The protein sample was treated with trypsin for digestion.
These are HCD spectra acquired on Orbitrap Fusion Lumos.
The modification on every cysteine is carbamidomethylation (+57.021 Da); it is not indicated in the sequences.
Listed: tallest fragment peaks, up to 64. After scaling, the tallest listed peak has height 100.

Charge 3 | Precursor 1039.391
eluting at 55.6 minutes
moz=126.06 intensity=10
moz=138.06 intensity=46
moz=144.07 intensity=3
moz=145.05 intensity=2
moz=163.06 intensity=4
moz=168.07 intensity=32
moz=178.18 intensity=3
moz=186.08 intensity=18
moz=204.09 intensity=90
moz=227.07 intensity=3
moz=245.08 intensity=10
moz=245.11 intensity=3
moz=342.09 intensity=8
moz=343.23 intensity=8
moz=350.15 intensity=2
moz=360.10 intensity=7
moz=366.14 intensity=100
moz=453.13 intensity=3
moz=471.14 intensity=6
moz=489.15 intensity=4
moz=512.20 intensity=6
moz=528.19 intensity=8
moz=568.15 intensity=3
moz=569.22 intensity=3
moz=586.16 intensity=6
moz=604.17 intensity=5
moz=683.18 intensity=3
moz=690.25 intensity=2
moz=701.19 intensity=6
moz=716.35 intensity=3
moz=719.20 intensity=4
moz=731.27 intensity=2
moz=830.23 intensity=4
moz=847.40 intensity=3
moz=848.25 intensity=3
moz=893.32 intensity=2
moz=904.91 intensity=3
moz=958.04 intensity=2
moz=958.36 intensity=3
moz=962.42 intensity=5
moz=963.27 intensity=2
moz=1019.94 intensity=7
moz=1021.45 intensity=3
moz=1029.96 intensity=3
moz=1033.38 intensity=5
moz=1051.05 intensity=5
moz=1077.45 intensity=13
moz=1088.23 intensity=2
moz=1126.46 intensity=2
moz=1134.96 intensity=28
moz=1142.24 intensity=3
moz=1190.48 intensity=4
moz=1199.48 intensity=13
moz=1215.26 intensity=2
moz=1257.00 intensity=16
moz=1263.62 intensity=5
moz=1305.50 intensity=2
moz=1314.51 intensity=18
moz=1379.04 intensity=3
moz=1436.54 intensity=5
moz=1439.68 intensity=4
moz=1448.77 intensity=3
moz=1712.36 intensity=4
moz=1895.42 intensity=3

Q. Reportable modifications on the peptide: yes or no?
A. Modifications to report: none.

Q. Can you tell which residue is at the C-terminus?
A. Residue: lysine (K).

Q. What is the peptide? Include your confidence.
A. EDDEDDEDDDDDDFDEEETEEKVPVK
P(correct): 99%
Also possible: -

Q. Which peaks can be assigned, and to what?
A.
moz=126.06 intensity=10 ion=?
moz=138.06 intensity=46 ion=?
moz=144.07 intensity=3 ion=?
moz=145.05 intensity=2 ion=?
moz=163.06 intensity=4 ion=?
moz=168.07 intensity=32 ion=?
moz=178.18 intensity=3 ion=?
moz=186.08 intensity=18 ion=?
moz=204.09 intensity=90 ion=?
moz=227.07 intensity=3 ion=b2-H2O
moz=245.08 intensity=10 ion=b2
moz=245.11 intensity=3 ion=?
moz=342.09 intensity=8 ion=b3-H2O
moz=343.23 intensity=8 ion=y3
moz=350.15 intensity=2 ion=?
moz=360.10 intensity=7 ion=b3
moz=366.14 intensity=100 ion=?
moz=453.13 intensity=3 ion=?
moz=471.14 intensity=6 ion=b4-H2O
moz=489.15 intensity=4 ion=b4
moz=512.20 intensity=6 ion=?
moz=528.19 intensity=8 ion=?
moz=568.15 intensity=3 ion=?
moz=569.22 intensity=3 ion=?
moz=586.16 intensity=6 ion=b5-H2O
moz=604.17 intensity=5 ion=b5
moz=683.18 intensity=3 ion=?
moz=690.25 intensity=2 ion=?
moz=701.19 intensity=6 ion=b6-H2O
moz=716.35 intensity=3 ion=y12²⁺
moz=719.20 intensity=4 ion=b6
moz=731.27 intensity=2 ion=?
moz=830.23 intensity=4 ion=b7-H2O
moz=847.40 intensity=3 ion=y14²⁺
moz=848.25 intensity=3 ion=b7
moz=893.32 intensity=2 ion=?
moz=904.91 intensity=3 ion=y15²⁺
moz=958.04 intensity=2 ion=y24³⁺
moz=958.36 intensity=3 ion=?
moz=962.42 intensity=5 ion=y16²⁺
moz=963.27 intensity=2 ion=b8
moz=1019.94 intensity=7 ion=y17²⁺
moz=1021.45 intensity=3 ion=?
moz=1029.96 intensity=3 ion=?
moz=1033.38 intensity=5 ion=?
moz=1051.05 intensity=5 ion=?
moz=1077.45 intensity=13 ion=y18²⁺
moz=1088.23 intensity=2 ion=?
moz=1126.46 intensity=2 ion=y19-NH3²⁺
moz=1134.96 intensity=28 ion=y19²⁺
moz=1142.24 intensity=3 ion=?
moz=1190.48 intensity=4 ion=y20-H2O²⁺
moz=1199.48 intensity=13 ion=y20²⁺
moz=1215.26 intensity=2 ion=?
moz=1257.00 intensity=16 ion=y21²⁺
moz=1263.62 intensity=5 ion=?
moz=1305.50 intensity=2 ion=y22-H2O²⁺
moz=1314.51 intensity=18 ion=y22²⁺
moz=1379.04 intensity=3 ion=y23²⁺
moz=1436.54 intensity=5 ion=y24²⁺
moz=1439.68 intensity=4 ion=?
moz=1448.77 intensity=3 ion=?
moz=1712.36 intensity=4 ion=?
moz=1895.42 intensity=3 ion=?